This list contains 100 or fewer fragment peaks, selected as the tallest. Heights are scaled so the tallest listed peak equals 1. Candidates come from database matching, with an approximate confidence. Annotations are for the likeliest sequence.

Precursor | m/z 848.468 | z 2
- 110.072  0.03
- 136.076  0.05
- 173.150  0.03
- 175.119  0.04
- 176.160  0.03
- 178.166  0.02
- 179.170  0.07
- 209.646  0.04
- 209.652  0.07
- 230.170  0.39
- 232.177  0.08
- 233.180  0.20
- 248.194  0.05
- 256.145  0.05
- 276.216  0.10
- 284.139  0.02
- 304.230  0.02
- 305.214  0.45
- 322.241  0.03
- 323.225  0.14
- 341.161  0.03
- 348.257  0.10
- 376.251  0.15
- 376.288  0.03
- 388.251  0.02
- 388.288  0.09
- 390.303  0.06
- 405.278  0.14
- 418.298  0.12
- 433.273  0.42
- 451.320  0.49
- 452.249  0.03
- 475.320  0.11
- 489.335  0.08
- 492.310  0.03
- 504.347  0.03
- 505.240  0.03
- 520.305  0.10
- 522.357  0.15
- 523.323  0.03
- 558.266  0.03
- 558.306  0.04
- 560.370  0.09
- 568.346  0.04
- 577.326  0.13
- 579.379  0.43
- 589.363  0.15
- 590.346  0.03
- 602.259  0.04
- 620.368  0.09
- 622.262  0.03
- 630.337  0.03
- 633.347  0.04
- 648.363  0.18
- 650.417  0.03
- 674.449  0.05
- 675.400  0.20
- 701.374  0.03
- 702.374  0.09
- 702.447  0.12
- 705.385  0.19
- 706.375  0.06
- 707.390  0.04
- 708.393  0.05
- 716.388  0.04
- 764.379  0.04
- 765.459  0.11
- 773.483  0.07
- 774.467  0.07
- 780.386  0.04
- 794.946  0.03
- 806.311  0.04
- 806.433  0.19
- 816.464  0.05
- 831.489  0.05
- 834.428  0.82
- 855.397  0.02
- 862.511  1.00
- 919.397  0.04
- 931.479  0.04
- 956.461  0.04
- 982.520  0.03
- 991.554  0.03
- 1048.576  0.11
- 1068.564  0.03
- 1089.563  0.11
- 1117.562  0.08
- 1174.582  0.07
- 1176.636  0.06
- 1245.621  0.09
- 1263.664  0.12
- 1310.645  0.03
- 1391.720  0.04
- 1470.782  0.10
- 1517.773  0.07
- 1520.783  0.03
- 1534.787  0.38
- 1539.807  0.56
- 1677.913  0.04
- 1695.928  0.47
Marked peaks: y1 +K(tmtpro) at 451.320; y2 +A at 522.357; y3 +G at 579.379; y4 +W at 765.459; y5 +P at 862.511; y6 +E at 991.554; y7 +G at 1048.576; y9 +GA at 1176.636; y10 +S at 1263.664; b1 +(tmtpro)-Q at 433.273; b2 +S at 520.305; b3 +G at 577.326; b4 +A at 648.363; b5 +G at 705.385; b6 +E at 834.428; b7 +P at 931.479; b8 +W at 1117.562; b9 +G at 1174.582; b10 +A at 1245.621; y2-H2O at 504.347; a1 at 405.278; a2 at 492.310; a4 at 620.368; a6 at 806.433; a8 at 1089.563; precursor at 1695.928; PW-CO internal at 256.145; PW internal at 284.139; PWG internal at 341.161; tag ion at 305.214
Suggested sequence: (tmtpro)-QSGAGEPWGAK(tmtpro)
How sure: 99%
Close rivals: nothing close
Modified residues: a TMTpro tag on the N-terminus and a TMTpro tag on K11
Elemental formula: C63[13C]14H120N16[15N]4O22
Theoretical neutral mass: 1694.9237 Da
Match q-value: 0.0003
From protein: Rab3 GTPase-activating protein non-catalytic subunit-like (LOC103063980, A0A9F2R4L4)
Residues: 27-37
Protein's organism: Python bivittatus
Observed mass: 1694.921 Da

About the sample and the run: Biological source: Python bivittatus. Experimental condition: material: heart ventricle tissue; mixed: pooled feeding timepoints (TMT multiplex). Proteins were subjected to digestion with trypsin. Recorded on Q Exactive HF-X. Charge deconvolution was applied to those fragments whose charge was readable.